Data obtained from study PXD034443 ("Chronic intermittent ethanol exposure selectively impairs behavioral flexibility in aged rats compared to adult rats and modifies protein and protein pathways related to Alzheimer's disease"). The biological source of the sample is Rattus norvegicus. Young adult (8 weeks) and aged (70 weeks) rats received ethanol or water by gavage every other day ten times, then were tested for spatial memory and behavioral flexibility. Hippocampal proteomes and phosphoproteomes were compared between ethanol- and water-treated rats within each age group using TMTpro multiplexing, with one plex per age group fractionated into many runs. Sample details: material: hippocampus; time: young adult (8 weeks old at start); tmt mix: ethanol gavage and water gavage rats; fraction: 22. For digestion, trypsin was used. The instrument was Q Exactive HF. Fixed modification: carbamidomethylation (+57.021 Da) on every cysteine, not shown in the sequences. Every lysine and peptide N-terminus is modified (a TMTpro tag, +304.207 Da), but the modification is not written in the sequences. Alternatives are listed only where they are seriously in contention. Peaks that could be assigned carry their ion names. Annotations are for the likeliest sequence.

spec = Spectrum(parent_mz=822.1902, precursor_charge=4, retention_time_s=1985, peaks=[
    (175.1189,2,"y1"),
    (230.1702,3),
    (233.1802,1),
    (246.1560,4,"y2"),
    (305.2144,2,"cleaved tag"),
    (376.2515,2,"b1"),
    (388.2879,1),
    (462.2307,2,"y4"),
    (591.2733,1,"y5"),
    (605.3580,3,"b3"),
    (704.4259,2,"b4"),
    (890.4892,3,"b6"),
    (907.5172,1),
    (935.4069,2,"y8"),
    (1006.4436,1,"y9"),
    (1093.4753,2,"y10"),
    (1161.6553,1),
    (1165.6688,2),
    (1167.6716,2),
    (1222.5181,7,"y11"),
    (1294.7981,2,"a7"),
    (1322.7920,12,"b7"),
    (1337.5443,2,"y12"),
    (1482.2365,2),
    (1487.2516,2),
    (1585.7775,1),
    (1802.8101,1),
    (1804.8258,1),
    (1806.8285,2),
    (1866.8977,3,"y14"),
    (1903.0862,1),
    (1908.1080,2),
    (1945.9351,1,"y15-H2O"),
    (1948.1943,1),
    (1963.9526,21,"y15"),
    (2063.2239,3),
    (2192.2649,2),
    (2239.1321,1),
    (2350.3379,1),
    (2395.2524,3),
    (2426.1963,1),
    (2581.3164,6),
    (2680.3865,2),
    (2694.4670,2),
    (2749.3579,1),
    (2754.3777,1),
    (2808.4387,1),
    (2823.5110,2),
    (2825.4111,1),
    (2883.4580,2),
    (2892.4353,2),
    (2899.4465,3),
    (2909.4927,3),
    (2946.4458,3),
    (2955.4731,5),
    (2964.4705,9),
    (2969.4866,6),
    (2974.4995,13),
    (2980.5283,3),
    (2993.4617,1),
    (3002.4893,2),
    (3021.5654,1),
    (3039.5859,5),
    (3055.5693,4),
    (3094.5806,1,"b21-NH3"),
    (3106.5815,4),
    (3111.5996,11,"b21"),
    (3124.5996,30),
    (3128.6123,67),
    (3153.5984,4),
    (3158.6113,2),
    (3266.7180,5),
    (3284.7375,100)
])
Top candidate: ATQVGEKPPKDESASQEESEAR
ID confidence: 99%
PTMs: only the fixed ones
Monoisotopic mass: 3284.7306 Da
Mass error: +0.3 ppm
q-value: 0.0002
From protein: Vasodilator-stimulated phosphoprotein (Vasp, F7EWC1)
Residues: 348-369
Taxon: Rattus norvegicus
Measured neutral mass: 3284.732 Da
Order taken from the database: T2-Q3, G5-E6, P9-K10, S15-E17, S19-E20